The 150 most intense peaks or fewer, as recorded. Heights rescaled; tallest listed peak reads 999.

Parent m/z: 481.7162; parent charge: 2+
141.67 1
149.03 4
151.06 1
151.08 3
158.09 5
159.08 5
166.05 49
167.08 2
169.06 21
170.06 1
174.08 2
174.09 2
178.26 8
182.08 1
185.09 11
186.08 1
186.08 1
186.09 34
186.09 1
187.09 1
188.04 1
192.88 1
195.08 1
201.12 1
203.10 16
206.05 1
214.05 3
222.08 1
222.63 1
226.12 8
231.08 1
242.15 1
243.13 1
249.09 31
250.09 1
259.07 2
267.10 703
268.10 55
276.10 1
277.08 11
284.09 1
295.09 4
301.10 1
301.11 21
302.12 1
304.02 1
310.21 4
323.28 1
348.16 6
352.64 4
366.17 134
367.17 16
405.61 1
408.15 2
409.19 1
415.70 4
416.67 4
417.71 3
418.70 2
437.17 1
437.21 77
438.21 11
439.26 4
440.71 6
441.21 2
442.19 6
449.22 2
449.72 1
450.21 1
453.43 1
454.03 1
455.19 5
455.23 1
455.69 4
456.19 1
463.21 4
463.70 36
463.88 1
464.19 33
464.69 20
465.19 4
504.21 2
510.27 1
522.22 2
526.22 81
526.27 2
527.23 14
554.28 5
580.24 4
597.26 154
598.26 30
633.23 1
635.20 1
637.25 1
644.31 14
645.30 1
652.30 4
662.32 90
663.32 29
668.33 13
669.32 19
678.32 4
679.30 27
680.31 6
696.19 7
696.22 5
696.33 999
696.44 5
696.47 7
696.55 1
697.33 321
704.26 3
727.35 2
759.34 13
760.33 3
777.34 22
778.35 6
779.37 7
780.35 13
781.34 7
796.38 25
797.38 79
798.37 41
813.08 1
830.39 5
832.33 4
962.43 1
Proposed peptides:
  NADPQAVTM[+15.9949] - 0.99
Molecular formula: C38H63N11O16S | Theoretical neutral mass: 961.4175 Da | Precursor mass error: +0.4 ppm | Protein: Melanoma-associated antigen D2 (MAGED2, Q9UNF1) | Position in protein: 110-118 | Neutral mass: 961.418 Da
Peak labels:
m/z 158.09: a2
m/z 166.05: y1
m/z 169.06: b2-NH3
m/z 170.06: b2-NH3 iso1
m/z 186.09: b2
m/z 187.09: b2 iso1
m/z 201.12: internal VT
m/z 203.10: y2-CH4SO
m/z 226.12: internal PQ
m/z 249.09: y2-H2O
m/z 250.09: y2-H2O iso1
m/z 267.10: y2
m/z 268.10: y2 iso1
m/z 284.09: b3-NH3
m/z 301.11: b3
m/z 302.12: b3 iso1
m/z 348.16: y3-H2O
m/z 366.17: y3
m/z 367.17: y3 iso1
m/z 437.21: y4
m/z 438.21: y4 iso1
m/z 449.72: precursor-CH4SO 2+
m/z 526.22: b5
m/z 527.23: b5 iso1
m/z 580.24: b6-NH3
m/z 597.26: b6
m/z 598.26: b6 iso1
m/z 644.31: y6-H2O
m/z 662.32: y6
m/z 663.32: y6 iso1
m/z 678.32: b7-H2O
m/z 679.30: b7-NH3
m/z 680.31: b7-NH3 iso1
m/z 696.33: b7
m/z 759.34: y7-H2O
m/z 760.33: y7-H2O iso1
m/z 777.34: y7
m/z 778.35: y7 iso1
m/z 779.37: b8-H2O
m/z 780.35: b8-NH3
m/z 797.38: b8
m/z 962.43: precursor

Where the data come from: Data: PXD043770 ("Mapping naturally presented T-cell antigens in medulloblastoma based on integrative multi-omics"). Source species: Homo sapiens. Sample conditions: material: brain tumor tissue; clinical group: medulloblastoma; extract: HLA class I immunoprecipitation (W6/32). No protease was used to prepare these peptides. The spectra come from Orbitrap Fusion Lumos, and fragmentation was by CID.